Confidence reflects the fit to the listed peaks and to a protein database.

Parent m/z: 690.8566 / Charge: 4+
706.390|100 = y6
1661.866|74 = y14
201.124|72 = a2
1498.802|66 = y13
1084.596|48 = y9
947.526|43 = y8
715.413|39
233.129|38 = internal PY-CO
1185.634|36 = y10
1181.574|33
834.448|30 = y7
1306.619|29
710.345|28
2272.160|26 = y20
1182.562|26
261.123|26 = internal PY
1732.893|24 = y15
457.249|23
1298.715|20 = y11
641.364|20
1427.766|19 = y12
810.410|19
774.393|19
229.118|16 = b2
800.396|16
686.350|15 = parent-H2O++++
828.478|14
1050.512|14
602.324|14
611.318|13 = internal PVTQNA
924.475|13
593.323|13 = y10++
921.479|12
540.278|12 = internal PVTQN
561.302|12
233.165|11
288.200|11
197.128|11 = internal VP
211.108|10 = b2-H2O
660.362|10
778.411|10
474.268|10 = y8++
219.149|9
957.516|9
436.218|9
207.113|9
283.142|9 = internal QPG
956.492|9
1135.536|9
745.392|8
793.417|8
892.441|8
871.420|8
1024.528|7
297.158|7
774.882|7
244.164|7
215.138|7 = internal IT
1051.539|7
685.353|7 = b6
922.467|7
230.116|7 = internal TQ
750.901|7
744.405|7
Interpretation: EVPYPVTQNAYAEITHLQPGTLYR - high
Modified residues: none
Share of listed intensity explained: 59%
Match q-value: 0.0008
Organism: Danio rerio
Observed mass: 2759.397 Da
Order not fixed by the main ion series: E1-V2, P3-Y4, P5-V6, T7-N9, P19-R24

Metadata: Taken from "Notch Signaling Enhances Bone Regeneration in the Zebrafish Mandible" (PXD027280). The sample comes from Danio rerio. Sample details: material: regenerating mandible tissue. Digestion of the proteins employed trypsin. Spectra from Q Exactive HF. Charge deconvolution was applied to those fragments whose charge was readable.